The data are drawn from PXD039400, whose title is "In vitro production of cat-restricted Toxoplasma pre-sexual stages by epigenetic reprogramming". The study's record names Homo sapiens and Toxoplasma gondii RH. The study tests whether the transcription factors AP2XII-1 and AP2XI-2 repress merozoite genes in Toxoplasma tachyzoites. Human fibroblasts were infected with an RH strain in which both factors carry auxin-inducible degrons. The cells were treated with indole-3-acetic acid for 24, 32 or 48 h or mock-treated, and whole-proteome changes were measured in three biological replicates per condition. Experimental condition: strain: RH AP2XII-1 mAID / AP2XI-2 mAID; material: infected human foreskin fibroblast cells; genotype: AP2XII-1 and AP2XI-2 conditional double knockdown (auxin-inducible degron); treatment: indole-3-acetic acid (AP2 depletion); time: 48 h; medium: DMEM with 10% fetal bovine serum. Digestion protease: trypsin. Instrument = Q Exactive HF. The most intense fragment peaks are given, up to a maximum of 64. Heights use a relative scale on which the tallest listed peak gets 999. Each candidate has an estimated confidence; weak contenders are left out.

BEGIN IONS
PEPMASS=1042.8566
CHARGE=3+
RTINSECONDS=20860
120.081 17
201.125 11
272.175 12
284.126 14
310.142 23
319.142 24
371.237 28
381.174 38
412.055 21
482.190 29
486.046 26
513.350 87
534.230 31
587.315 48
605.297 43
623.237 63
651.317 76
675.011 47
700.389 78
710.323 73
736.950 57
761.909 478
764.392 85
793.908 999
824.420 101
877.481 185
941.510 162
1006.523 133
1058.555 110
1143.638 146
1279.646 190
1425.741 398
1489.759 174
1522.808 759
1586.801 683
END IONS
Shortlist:
#1 ISQEFTQQFFGNLPPDASLEILTDM(ox)LR (high)
Modifications: oxidation on M25 | Elemental formula: C140H216N34O45S | Mass error: +3.2 ppm | Bonds covered: 8 of 26 | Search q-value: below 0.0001 | From protein: Clathrin heavy chain (BN1205_084360, B9PTE8) | Residues: 677-703 | Species: Toxoplasma gondii
Labelled peaks: 120.081 F immonium, 201.125 b2, 284.126 int PDA, 310.142 int PPD, 319.142 int FGN, 381.174 int PPDA, 587.315 y5-CH4SO, 605.297 b5, 651.317 y5, 761.909 y14-CH4SO(2+), 764.392 y6, 793.908 y14(2+), 877.481 y7, 1006.523 y8, 1489.759 y13, 1522.808 y14-CH4SO, 1586.801 y14